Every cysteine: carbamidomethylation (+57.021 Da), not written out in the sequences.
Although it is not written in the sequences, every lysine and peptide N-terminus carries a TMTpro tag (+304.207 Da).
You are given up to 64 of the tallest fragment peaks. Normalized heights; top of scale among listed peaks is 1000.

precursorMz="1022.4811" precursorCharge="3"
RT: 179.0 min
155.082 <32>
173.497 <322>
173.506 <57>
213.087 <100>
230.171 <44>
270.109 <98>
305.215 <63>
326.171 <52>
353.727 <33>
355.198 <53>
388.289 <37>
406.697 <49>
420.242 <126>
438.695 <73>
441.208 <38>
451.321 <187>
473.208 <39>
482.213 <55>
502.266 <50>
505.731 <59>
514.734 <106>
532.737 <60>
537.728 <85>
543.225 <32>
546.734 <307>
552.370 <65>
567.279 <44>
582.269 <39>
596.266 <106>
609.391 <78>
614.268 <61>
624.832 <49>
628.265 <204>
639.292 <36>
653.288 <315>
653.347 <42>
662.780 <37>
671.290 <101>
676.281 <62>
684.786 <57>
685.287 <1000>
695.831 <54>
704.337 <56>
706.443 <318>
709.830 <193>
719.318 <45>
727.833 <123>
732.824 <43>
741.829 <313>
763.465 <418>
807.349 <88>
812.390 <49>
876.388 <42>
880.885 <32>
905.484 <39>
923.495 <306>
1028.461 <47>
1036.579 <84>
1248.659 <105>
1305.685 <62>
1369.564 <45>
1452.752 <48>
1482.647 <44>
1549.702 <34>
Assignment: DM(ox)HGDSEYNIMFGPDICGPGTK, probability 99%
Modifications: oxidation on M2; Error: -0.4 ppm; Bond coverage: 19 of 21; From protein: Calreticulin (Calr, P14211); Measured neutral mass: 3064.421 Da; Residues the ladder does not order: G4-D5, P14-D15
Peaks accounted for:
155.082 <32> <int GP>
173.497 <322> <unknown>
173.506 <57> <unknown>
213.087 <100> <int PD>
230.171 <44> <unknown>
270.109 <98> <int GPD>
305.215 <63> <tag ion>
326.171 <52> <int PDI>
353.727 <33> <y4^2>
355.198 <53> <unknown>
388.289 <37> <unknown>
406.697 <49> <unknown>
420.242 <126> <b1>
438.695 <73> <b5^2>
441.208 <38> <unknown>
451.321 <187> <y1>
473.208 <39> <b6-18^2>
482.213 <55> <b6^2>
502.266 <50> <unknown>
505.731 <59> <unknown>
514.734 <106> <unknown>
532.737 <60> <unknown>
537.728 <85> <b7-18^2>
543.225 <32> <int PDICG>
546.734 <307> <b7^2>
552.370 <65> <y2>
567.279 <44> <b2>
582.269 <39> <unknown>
596.266 <106> <unknown>
609.391 <78> <y3>
614.268 <61> <unknown>
624.832 <49> <y9^2>
628.265 <204> <b8^2>
639.292 <36> <unknown>
653.288 <315> <unknown>
653.347 <42> <y10^2>
662.780 <37> <unknown>
671.290 <101> <unknown>
676.281 <62> <b9-18^2>
684.786 <57> <unknown>
685.287 <1000> <b9^2>
695.831 <54> <unknown>
704.337 <56> <b3>
706.443 <318> <y4>
709.830 <193> <unknown>
719.318 <45> <unknown>
727.833 <123> <unknown>
732.824 <43> <b10-18^2>
741.829 <313> <b10^2>
763.465 <418> <y5>
807.349 <88> <b11^2>
812.390 <49> <b5-64>
876.388 <42> <b5>
880.885 <32> <b12^2>
905.484 <39> <y6-18>
923.495 <306> <y6>
1028.461 <47> <b7-64>
1036.579 <84> <y7>
1248.659 <105> <y9>
1305.685 <62> <y10>
1369.564 <45> <b9>
1452.752 <48> <y11>
1482.647 <44> <b10>
1549.702 <34> <b11-64>

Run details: The sample comes from Mus musculus. Digestion protease: trypsin. Spectra were recorded on Orbitrap Fusion using HCD fragmentation.